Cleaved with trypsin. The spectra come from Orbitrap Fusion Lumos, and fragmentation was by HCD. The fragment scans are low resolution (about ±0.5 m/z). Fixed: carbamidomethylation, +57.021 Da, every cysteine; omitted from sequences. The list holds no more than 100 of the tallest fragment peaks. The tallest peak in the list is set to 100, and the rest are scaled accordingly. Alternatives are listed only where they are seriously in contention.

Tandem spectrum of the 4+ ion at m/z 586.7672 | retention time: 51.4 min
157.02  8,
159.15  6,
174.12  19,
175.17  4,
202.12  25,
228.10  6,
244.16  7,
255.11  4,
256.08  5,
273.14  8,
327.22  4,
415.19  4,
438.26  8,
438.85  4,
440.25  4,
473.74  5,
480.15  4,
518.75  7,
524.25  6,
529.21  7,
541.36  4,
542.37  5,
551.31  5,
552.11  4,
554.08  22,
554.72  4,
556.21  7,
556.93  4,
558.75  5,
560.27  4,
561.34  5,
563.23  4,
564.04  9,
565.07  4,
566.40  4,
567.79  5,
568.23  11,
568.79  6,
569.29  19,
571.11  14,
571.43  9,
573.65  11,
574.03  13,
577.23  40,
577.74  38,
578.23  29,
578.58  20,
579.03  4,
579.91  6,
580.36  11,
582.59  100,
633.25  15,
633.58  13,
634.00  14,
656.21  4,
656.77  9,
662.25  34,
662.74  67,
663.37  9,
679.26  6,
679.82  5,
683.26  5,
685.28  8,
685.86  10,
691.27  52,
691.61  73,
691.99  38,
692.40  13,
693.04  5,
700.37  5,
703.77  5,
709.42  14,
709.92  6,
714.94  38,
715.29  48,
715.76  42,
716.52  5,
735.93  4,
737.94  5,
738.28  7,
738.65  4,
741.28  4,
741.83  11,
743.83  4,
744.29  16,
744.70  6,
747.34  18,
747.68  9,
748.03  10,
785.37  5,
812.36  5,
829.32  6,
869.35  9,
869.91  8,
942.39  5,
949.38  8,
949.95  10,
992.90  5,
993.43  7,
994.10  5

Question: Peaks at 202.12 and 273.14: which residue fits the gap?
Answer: The gap equals 71.02 and corresponds to alanine (A), which has a residue mass of 71.04.

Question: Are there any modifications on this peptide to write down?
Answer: No, none.

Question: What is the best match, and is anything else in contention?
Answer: NSASSCDQEHQSALEEAKQPK
P(correct): 99%

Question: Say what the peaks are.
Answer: 582.59 prec-H2O++++, 691.61 y18+++, 662.74 y17+++, 715.29 y19+++, 202.12 b2, 174.12 a2, 744.29 y20+++, 571.11 y5, 633.58 y16+++, 748.03 y13++, 869.35 y15++, 273.14 b3, 244.16 y2, 829.32 y7, 700.37 y6, 942.39 y8, 255.11 b3-H2O

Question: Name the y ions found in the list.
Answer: y2, y5, y6, y7, y8, y13, y15, y16, y17, y18, y19 and y20.